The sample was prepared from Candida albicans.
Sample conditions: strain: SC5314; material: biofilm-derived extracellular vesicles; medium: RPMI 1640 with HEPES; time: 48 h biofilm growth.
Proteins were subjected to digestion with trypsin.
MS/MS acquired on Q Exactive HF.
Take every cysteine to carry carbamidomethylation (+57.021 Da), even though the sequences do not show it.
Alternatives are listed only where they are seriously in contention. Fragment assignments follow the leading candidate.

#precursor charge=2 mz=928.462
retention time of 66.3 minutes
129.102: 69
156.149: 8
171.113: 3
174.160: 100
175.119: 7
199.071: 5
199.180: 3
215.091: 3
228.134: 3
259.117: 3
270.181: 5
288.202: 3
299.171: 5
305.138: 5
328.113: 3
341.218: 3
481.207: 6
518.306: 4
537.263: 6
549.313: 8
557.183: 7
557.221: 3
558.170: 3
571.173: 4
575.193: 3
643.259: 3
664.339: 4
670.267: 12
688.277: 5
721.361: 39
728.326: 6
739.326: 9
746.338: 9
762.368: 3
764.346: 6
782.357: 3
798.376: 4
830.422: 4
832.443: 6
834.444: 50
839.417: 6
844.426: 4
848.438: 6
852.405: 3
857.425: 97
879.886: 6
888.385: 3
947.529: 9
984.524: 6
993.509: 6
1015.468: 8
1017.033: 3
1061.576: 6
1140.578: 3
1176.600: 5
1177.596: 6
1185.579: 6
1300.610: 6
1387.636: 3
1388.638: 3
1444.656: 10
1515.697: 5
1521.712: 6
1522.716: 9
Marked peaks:
537.263 → y4
739.326 → y6 +SD
852.405 → y7 +I
1015.468 → y8 +Y
1185.579 → y10 +GI
1300.610 → y11 +D
1387.636 → y12 +S
1444.656 → y13 +G
1515.697 → y14 +A
171.113 → b2 +IG
270.181 → b3 +V
341.218 → b4 +A
129.102 → y1-H2O
1388.638 → y12 isotope
Putative peptide: IGVAAGSDGIYISDFDQK
Conf.: very likely
Chemical formula: C82H126N20O29
Monoisotopic mass: 1854.9000 Da
Matched intensity: 21%
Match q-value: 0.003
Organism: Candida albicans
Precursor neutral mass: 1854.909 Da
Order not shown by the fragments: I1-G2, G9-I10, S13-D14, F15-K18